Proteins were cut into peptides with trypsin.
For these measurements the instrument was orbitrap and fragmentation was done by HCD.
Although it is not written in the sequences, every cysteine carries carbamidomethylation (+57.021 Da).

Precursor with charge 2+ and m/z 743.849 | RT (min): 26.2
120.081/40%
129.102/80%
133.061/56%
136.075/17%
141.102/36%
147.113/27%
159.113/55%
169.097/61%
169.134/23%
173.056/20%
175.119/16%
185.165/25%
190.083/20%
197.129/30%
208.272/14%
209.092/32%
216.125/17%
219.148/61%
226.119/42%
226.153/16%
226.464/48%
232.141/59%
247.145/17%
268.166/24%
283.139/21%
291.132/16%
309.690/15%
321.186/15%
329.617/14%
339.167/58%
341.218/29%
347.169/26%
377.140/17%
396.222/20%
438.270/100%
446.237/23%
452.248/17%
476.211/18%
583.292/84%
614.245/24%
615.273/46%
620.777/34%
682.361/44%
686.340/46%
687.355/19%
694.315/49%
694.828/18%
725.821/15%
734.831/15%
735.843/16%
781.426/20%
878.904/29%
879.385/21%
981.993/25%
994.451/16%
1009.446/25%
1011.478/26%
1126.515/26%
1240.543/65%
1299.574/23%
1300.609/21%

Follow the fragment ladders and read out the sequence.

Precursor m/z 743.849 at 2+ works out to 1485.683 Da neutral mass.

Reading the y ions from the C-terminus, with water plus a proton (19.018) as the start:
y1 175.119: +156.101 = R
y2 232.141: +57.022 = G
y3 347.169: +115.028 = D
y4 446.237: +99.068 = V
y5 583.292: +137.055 = H
y6 682.361: +99.069 = V
y7 781.426: +99.065 = V
y9 1011.478: +230.052 = possibly D + D
y10 1126.515: +115.037 = D
y11 1240.543: +114.028 = N
Taking the last y ion from MH+ leaves 246.15 = possibly F + V

b series, read from the N-terminus, starting from a proton (1.007):
b2 247.145: +246.138 = possibly F + V
b4 476.211: +229.066 = possibly D + N

So far the sequence reads [246.138]ND[230.052]VVHVDGR, with masses in place of the unread parts.

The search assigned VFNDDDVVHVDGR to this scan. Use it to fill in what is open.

VF accounts for the 246.138 gap (calc. 246.137).
DD accounts for the 230.052 gap (calc. 230.054).
Peptide mass: 1485.685 Da (calculated).

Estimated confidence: firm, 99%
Fragment ions: imm. F (120.081); y1 (175.119); a2 (219.148); y2 (232.141); b2 (247.145); y3 (347.169); y4 (446.237); b4 (476.211); y5 (583.292); y11^2 (620.777); y6 (682.361); y12^2 (694.315); parent-H2O^2 (734.831); y7 (781.426); y9-NH3 (994.451); y9 (1011.478); y10 (1126.515); y11 (1240.543)